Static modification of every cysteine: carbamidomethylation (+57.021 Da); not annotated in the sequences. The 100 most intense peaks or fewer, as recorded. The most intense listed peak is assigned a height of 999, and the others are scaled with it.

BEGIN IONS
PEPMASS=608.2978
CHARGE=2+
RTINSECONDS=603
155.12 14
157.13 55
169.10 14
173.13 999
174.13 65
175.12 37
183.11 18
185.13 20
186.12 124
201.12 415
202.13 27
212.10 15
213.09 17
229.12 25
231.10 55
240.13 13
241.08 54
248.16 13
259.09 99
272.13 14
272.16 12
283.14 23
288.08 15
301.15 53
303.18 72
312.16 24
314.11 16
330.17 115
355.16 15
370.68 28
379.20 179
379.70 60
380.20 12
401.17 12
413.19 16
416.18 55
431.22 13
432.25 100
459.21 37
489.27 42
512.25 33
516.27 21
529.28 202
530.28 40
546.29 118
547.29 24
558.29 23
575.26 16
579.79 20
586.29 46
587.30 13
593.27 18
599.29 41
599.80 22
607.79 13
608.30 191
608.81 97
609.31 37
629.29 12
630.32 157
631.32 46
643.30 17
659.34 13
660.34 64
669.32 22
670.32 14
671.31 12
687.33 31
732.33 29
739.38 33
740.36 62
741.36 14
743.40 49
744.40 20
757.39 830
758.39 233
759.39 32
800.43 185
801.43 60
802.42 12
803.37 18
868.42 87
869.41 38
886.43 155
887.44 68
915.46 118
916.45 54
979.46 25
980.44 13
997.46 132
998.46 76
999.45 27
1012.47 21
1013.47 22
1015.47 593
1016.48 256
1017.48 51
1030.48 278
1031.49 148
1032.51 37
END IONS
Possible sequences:
#1 GKDDGLTPEQR [probable]
Modifications: none
Chemical formula: C49H82N16O20
Error: -6.6 ppm
Share of listed intensity explained: 30%
Annotation:
b2-NH3 169.10
y1 175.12
b2 186.12
int. GLT 272.16
b3-H2O 283.14
int. DDG 288.08
b3 301.15
y2 303.18
int. PEQ 355.16
int. DDGL 401.17
b4 416.18
y4-NH3 512.25
y4 529.28
y4 13C 530.28
a6 558.29
y10²⁺ 579.79
b6 586.29
prec-H2O²⁺ 599.29
prec-H2O²⁺ 13C 599.80
prec²⁺ 608.30
prec²⁺ 13C 608.81
prec²⁺ 13C2 609.31
y5 630.32
y5 13C 631.32
a7 659.34
b7-H2O 669.32
b7-H2O 13C 670.32
b7 687.33
y6 743.40
y6 13C 744.40
y7 800.43
y7 13C 801.43
y8 915.46
y8 13C 916.45
y9-H2O 1012.47
y9-H2O 13C 1013.47
y9 1030.48
y9 13C 1031.49
Probably co-isolated: TVEEPNGGPSTK (2+, m/z 608.30): b2 201.12, y2 248.16, b3 330.17, y4 432.25, b4 459.21, y5 489.27, y6 546.29, y7 660.34, y8 757.39, y9 886.43, y10 1015.47

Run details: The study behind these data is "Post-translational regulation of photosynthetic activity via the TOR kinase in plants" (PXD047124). Organism of origin: Nicotiana benthamiana. Recorded for this sample: material: leaf; treatment: AZD-8055 (TOR inhibitor); dose: 10 µM. Proteins were proteolysed with trypsin. The peptide ions were fragmented by HCD; the mass spectrometer was Q Exactive.